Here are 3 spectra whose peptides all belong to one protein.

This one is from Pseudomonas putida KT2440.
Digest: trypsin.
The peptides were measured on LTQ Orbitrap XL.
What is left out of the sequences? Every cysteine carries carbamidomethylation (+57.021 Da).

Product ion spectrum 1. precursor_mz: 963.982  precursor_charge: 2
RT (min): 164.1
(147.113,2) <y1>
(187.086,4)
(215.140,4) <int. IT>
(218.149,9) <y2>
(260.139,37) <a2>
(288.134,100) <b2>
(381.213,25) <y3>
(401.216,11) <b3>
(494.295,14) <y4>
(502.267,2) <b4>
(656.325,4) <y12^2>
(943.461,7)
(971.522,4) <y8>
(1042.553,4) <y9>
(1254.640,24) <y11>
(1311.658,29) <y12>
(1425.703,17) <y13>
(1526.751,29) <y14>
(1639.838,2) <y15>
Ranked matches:
#1 TWITNGPDANTYVIYAK: near certain, 99%

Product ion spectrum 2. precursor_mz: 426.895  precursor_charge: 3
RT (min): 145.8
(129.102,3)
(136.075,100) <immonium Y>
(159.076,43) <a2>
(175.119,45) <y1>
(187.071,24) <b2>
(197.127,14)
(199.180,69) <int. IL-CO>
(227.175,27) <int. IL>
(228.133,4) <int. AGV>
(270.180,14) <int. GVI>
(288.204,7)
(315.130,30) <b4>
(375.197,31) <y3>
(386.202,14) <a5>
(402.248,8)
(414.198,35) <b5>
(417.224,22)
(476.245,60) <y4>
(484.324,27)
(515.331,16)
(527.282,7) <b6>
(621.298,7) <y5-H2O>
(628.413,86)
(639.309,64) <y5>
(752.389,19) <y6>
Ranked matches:
#1 DAAGVILYTAER: near certain, 99%

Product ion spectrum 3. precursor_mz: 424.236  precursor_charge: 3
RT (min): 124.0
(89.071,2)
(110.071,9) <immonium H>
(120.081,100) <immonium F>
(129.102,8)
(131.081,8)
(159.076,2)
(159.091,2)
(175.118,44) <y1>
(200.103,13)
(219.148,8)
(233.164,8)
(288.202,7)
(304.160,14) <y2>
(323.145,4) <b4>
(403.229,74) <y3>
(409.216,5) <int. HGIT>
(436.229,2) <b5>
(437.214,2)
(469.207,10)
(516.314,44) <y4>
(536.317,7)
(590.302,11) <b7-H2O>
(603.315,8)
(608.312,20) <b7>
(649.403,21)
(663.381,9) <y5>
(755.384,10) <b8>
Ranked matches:
#1 GAHGITAFIVER: near certain, 99%

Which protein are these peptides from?
Isovaleryl-CoA dehydrogenase, mitochondrial (ivd, Q88FM5).

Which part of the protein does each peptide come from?
TWITNGPDANTYVIYAK (160-176), GAHGITAFIVER (182-193), DAAGVILYTAER (320-331).

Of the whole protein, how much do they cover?
41 of 387 amino acid residues (11%).